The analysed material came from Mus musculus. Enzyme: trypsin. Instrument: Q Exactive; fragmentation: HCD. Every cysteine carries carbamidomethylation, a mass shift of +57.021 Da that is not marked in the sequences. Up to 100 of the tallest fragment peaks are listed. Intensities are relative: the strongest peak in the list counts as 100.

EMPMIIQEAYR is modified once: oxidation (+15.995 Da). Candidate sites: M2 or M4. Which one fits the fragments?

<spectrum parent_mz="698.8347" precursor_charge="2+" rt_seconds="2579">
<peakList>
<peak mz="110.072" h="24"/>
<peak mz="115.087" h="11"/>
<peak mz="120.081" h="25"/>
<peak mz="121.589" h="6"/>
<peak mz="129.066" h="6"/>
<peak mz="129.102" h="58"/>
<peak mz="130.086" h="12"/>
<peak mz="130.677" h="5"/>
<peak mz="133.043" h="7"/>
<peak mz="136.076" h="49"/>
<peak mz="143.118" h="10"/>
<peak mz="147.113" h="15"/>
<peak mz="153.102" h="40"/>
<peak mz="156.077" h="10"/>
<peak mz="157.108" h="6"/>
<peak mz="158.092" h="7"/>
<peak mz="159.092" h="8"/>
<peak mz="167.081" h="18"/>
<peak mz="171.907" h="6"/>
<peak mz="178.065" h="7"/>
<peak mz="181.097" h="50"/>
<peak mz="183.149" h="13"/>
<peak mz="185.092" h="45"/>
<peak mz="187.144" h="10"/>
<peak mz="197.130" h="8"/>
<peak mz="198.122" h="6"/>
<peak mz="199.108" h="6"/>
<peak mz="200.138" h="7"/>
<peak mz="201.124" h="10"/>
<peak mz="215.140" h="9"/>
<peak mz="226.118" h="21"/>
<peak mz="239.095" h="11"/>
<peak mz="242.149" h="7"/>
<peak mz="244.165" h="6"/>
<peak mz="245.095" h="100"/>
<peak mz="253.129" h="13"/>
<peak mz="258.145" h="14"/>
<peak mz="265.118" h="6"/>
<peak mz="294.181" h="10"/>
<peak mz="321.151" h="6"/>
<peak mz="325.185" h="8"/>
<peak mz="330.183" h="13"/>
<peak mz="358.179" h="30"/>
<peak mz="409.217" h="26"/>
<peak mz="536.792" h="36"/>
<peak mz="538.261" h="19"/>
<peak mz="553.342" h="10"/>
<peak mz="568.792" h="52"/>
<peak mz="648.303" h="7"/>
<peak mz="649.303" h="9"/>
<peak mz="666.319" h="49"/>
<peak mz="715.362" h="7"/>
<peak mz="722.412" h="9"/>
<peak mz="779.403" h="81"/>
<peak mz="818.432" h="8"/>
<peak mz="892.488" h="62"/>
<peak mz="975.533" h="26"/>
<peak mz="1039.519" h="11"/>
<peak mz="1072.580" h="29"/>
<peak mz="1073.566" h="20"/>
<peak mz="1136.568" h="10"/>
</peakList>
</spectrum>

The modification is on M4: EMPM(ox)IIQEAYR. On the basis of y9²⁺ at 568.792, y8 at 1039.519 and y9 at 1136.568, the site that fits is M4, not M2.

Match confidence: confident
What each peak is: 409.22 (y3) | 538.26 (y4) | 666.32 (y5) | 779.40 (y6) | 892.49 (y7) | 1039.52 (y8) | 1136.57 (y9) | 568.79 (y9²⁺) | 157.11 (y1-H2O) | 158.09 (y1-NH3) | 321.15 (y2-NH3) | 648.30 (y5-H2O) | 1072.58 (y9-CH4SO) | 536.79 (y9-CH4SO²⁺) | 358.18 (internal PM(ox)I) | 136.08 (immonium Y)